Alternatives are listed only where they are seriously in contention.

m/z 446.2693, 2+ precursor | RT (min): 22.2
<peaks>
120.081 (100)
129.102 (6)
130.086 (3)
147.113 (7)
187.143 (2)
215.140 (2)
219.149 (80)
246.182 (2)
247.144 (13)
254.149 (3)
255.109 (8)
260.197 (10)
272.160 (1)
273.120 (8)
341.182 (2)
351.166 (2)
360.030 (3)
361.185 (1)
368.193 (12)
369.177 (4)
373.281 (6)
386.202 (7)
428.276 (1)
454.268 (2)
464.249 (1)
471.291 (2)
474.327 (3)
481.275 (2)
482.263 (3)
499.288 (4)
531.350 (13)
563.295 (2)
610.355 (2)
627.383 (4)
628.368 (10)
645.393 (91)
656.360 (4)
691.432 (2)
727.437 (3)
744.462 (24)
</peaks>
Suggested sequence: FVNGTLLK
How sure: high, 99%
Molecular formula: C42H70N10O11
Calculated monoisotopic mass: 890.5226 Da
Precursor mass error: +1.7 ppm
Bonds covered: 7 of 7
Protein match: Uncharacterized protein (Amuc_1144, B2UR85)
Protein positions: 132-139
Observed mass: 890.524 Da
Identified fragments: 120.081 immonium F, 129.102 y1-H2O, 130.086 y1-NH3, 147.113 y1, 187.143 internal TL-CO, 215.140 internal TL, 219.149 a2, 247.144 b2, 254.149 internal GTL-H2O, 255.109 internal NGT-H2O, 260.197 y2, 272.160 internal GTL, 273.120 internal NGT, 361.185 b3, 373.281 y3, 386.202 internal NGTL, 474.327 y4, 531.350 y5, 627.383 y6-H2O, 628.368 y6-NH3, 645.393 y6, 727.437 y7-NH3, 744.462 y7

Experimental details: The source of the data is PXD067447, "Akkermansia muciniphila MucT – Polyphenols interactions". The origin of the sample is Akkermansia muciniphila ATCC BAA-835. Experimental condition: strain: MucT (ATCC BAA-835); material: cells; medium: basal medium; treatment: vehicle control; time: 12 h. Protein digestion was performed with trypsin. The instrument was Orbitrap Exploris 480, and the fragmentation method was HCD.